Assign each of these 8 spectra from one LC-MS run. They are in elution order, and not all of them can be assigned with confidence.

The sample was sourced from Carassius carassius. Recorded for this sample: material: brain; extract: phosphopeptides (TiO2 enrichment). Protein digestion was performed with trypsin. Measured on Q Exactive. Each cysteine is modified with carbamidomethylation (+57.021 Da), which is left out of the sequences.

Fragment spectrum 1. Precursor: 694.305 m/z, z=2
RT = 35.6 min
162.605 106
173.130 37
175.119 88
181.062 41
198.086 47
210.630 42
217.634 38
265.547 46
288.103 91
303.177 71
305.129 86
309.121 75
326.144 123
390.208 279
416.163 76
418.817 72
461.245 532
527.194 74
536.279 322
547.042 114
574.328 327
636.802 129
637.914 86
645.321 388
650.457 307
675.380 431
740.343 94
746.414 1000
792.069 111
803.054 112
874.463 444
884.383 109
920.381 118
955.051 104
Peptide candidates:
1. SMS[Phospho]QQATIASQR 90%
2. S[Phospho]MSQQATIASQR 5%
Molecular formula: C51H91N18O23PS; Explained intensity: 66%; From protein: Vacuolar protein sorting-associated protein 26B-like (LOC113115160, A0A6P6R0H1)
Labelled peaks for the first candidate: 175.119 y1 | 303.177 y2 | 390.208 y3 | 461.245 y4 | 574.328 y5 | 675.380 y6 | 746.414 y7 | 874.463 y8 | 536.279 y10-H3PO4++ | 288.103 b3-H3PO4 | 416.163 b4-H3PO4 | 645.321 prec-H3PO4++

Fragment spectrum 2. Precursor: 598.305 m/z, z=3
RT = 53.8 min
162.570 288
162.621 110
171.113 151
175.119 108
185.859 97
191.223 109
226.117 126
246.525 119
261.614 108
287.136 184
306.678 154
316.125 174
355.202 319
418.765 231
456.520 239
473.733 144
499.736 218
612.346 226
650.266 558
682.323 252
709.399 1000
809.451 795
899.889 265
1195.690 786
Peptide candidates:
1. AVATPPPSS[Phospho]PVPPTAPAR 35%
2. AVAT[Phospho]PPPSSPVPPTAPAR 15%
3. AVATPPPS[Phospho]SPVPPTAPAR 10%
Labelled peaks for the first candidate: 175.119 y1 | 612.346 y6 | 306.678 y6++ | 709.399 y7 | 355.202 y7++ | 171.113 b2

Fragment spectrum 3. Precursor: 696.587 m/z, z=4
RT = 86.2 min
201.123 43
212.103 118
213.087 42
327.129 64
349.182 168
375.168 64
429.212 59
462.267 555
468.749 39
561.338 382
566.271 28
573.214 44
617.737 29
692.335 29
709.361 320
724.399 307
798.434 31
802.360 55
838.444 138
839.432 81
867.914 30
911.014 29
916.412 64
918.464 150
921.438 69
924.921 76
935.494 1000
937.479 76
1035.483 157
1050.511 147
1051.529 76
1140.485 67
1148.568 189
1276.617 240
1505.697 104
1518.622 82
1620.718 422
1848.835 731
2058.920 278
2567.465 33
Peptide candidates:
1. HKTDLNPDNLQGGDDLDPNYVLSSR 99%
Molecular formula: C117H183N35O44; Explained intensity: 86%
Labelled peaks: 349.182 y3 | 462.267 y4 | 561.338 y5 | 724.399 y6 | 838.444 y7 | 935.494 y8 | 1050.511 y9 | 709.361 b6 | 921.438 b8 | 1035.483 b9 | 1148.568 b10 | 1276.617 b11 | 1505.697 b14 | 1620.718 b15 | 1848.835 b17 | 924.921 b17++ | 918.464 y8-NH3 | 566.271 b10-NH3++ | 802.360 b15-NH3++ | 916.412 b17-NH3++ | 692.335 prec-NH3++++ | 201.123 LS internal | 212.103 NP internal | 213.087 PD internal | 327.129 NPD internal | 375.168 PNY internal

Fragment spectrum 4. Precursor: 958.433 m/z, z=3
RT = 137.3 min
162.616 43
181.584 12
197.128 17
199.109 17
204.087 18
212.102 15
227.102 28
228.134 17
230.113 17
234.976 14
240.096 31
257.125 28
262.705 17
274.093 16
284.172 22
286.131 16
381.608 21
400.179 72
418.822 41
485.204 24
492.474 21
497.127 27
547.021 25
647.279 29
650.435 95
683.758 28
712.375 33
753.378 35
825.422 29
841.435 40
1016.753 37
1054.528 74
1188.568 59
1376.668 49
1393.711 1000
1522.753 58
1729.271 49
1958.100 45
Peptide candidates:
1. QTST[Phospho]PNASDLEQQPEINVEEWLHK 55%
2. QTS[Phospho]TPNASDLEQQPEINVEEWLHK 30%
From protein: Phosphorylase b kinase regulatory subunit (phkb, A0A6P6KGH3)
Labelled peaks for the first candidate: 284.172 y2 | 712.375 y5 | 841.435 y6 | 1054.528 y8 | 1393.711 y11 | 825.422 y13++ | 1188.568 y20++ | 230.113 b2 | 1376.668 y11-NH3 | 212.102 b2-H2O | 400.179 b4-H3PO4 | 199.109 PE-CO internal | 227.102 PE internal | 228.134 IN internal | 257.125 QQ internal

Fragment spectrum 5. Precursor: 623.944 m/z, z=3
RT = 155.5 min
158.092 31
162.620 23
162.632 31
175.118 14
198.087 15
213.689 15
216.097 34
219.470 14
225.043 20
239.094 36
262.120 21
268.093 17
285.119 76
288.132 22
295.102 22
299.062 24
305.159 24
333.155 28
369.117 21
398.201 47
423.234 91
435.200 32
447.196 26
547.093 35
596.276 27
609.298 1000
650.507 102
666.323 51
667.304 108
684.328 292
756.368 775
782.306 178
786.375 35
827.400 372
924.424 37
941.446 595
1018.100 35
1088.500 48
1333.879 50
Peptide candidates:
1. SQS[Phospho]LTNAFNAFGETFR 75%
2. SQSLT[Phospho]NAFNAFGETFR 10%
3. S[Phospho]QSLTNAFNAFGETFR 10%
From protein: Synapsin-1 (LOC113068125, A0A6P6MJE6)
Labelled peaks for the first candidate: 175.118 y1 | 423.234 y3 | 609.298 y5 | 756.368 y6 | 827.400 y7 | 941.446 y8 | 216.097 b2 | 782.306 b7 | 158.092 y1-NH3 | 305.159 y2-NH3 | 924.424 y8-NH3 | 198.087 b2-H2O | 285.119 b3-H3PO4 | 398.201 b4-H3PO4 | 684.328 b7-H3PO4 | 262.120 FN internal | 333.155 NAF internal | 447.196 NAFN internal

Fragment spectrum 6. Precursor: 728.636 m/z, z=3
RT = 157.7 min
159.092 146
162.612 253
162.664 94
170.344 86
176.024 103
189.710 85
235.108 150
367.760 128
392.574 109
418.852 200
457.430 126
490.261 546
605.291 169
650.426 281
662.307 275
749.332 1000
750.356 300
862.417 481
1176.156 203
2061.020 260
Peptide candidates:
1. DFWETFGS[Phospho]NSALSGDSVER 40%
2. DFWET[Phospho]FGSNSALSGDSVER 30%
3. DFWETFGSNS[Phospho]ALSGDSVER 15%
From protein: ADP-ribosylation factor GTPase-activating protein 1 (arfgap1, A0A6P6MJK0)
Labelled peaks for the first candidate: 490.261 y4 | 605.291 y5 | 662.307 y6 | 749.332 y7 | 862.417 y8 | 235.108 a2 | 159.092 W immonium

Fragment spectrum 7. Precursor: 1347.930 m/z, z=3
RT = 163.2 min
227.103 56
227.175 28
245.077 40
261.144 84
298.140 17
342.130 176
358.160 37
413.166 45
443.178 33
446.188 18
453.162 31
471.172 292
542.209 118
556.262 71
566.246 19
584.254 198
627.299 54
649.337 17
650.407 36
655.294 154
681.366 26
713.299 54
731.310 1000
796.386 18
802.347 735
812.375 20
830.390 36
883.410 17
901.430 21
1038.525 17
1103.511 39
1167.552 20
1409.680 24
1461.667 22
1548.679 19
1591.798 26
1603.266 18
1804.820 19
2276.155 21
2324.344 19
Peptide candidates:
1. LLSFGYVEEENKS[Phospho]LDDDASSITSEQTSTIAPEDELE 55%
2. LLSFGYVEEENKSLDDDASS[Phospho]ITSEQTSTIAPEDELE 15%
3. LLSFGYVEEENKSLDDDAS[Phospho]SITSEQTSTIAPEDELE 15%
Labelled peaks for the first candidate: 261.144 y2 | 731.310 y6 | 802.347 y7 | 1103.511 y10 | 1461.667 y13 | 1548.679 y14 | 227.175 b2 | 681.366 b6 | 1038.525 b9 | 1167.552 b10 | 1409.680 b12 | 1804.820 b15 | 713.299 y6-H2O | 1591.798 b14-H3PO4 | 227.103 PE internal | 245.077 ED internal | 298.140 APE internal | 342.130 PED internal | 358.160 VEE internal | 413.166 APED internal | 446.188 TSEQ internal | 471.172 PEDE internal | 584.254 PEDEL internal

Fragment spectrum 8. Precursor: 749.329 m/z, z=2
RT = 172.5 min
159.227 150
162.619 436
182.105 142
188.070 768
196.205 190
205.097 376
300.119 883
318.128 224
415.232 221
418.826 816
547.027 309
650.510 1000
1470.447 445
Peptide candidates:
1. DTTLGDLAES[Phospho]PLW 90%
Molecular formula: C63H97N14O26P; Explained intensity: 29%; From protein: Calcium-binding and coiled-coil domain-containing protein 1-like (LOC113041567, A0A6P6J6L9)
Labelled peaks: 205.097 y1 | 415.232 y3 | 318.128 b3 | 300.119 b3-H2O